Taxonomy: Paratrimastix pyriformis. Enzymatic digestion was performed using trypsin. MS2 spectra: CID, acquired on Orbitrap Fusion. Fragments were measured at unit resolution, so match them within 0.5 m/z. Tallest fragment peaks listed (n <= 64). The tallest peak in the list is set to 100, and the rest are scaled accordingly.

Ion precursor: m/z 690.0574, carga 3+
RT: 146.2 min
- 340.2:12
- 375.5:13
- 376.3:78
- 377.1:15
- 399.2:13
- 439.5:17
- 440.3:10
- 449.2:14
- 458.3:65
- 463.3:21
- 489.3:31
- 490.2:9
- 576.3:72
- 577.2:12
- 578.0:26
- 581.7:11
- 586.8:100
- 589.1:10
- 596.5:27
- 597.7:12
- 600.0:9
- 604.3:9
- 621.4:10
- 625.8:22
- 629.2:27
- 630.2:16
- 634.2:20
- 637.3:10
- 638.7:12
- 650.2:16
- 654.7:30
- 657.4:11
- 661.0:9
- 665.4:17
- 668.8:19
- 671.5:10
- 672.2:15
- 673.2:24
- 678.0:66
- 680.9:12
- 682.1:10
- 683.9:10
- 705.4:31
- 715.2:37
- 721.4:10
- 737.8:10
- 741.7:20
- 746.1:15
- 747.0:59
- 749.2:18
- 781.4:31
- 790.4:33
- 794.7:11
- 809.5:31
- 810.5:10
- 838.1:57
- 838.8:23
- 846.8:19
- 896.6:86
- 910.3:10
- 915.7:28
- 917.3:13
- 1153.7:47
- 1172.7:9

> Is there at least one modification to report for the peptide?
Yes, the peptide is modified: a TMT 6/10/11-plex tag on the N-terminus, carbamidomethylation on C8 and a TMT 6/10/11-plex tag on K14.

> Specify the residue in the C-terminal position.
Lysine (K).

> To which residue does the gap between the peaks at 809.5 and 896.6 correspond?
Between the peaks lies a gap of 87.1, matching serine (S), for which the residue mass is 87.0.

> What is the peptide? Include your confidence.
[TMT6plex]-LFFATSPC[Carbamidomethyl]PLESLK[TMT6plex]
Match confidence: 99%

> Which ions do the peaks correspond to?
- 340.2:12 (unassigned)
- 375.5:13 (unassigned)
- 376.3:78 (y1)
- 377.1:15 (y1 13C)
- 399.2:13 (unassigned)
- 439.5:17 (unassigned)
- 440.3:10 (unassigned)
- 449.2:14 (unassigned)
- 458.3:65 (y6++)
- 463.3:21 (unassigned)
- 489.3:31 (y2)
- 490.2:9 (unassigned)
- 576.3:72 (y3)
- 577.2:12 (y3 13C)
- 578.0:26 (unassigned)
- 581.7:11 (unassigned)
- 586.8:100 (y8++)
- 589.1:10 (unassigned)
- 596.5:27 (unassigned)
- 597.7:12 (unassigned)
- 600.0:9 (unassigned)
- 604.3:9 (unassigned)
- 621.4:10 (unassigned)
- 625.8:22 (b9++)
- 629.2:27 (unassigned)
- 630.2:16 (unassigned)
- 634.2:20 (unassigned)
- 637.3:10 (b3)
- 638.7:12 (unassigned)
- 650.2:16 (unassigned)
- 654.7:30 (unassigned)
- 657.4:11 (unassigned)
- 661.0:9 (unassigned)
- 665.4:17 (unassigned)
- 668.8:19 (unassigned)
- 671.5:10 (unassigned)
- 672.2:15 (unassigned)
- 673.2:24 (unassigned)
- 678.0:66 (unassigned)
- 680.9:12 (y10++)
- 682.1:10 (unassigned)
- 683.9:10 (unassigned)
- 705.4:31 (y4)
- 715.2:37 (unassigned)
- 721.4:10 (unassigned)
- 737.8:10 (unassigned)
- 741.7:20 (unassigned)
- 746.1:15 (unassigned)
- 747.0:59 (b11++)
- 749.2:18 (unassigned)
- 781.4:31 (unassigned)
- 790.4:33 (b12++ or y12++)
- 794.7:11 (unassigned)
- 809.5:31 (b5)
- 810.5:10 (b5 13C)
- 838.1:57 (b13-H2O++)
- 838.8:23 (unassigned)
- 846.8:19 (b13++)
- 896.6:86 (b6)
- 910.3:10 (unassigned)
- 915.7:28 (y6)
- 917.3:13 (unassigned)
- 1153.7:47 (b8)
- 1172.7:9 (y8)

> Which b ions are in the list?
b3, b5, b6, b8, b9, b11 and b13.

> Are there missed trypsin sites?
No missed cleavages.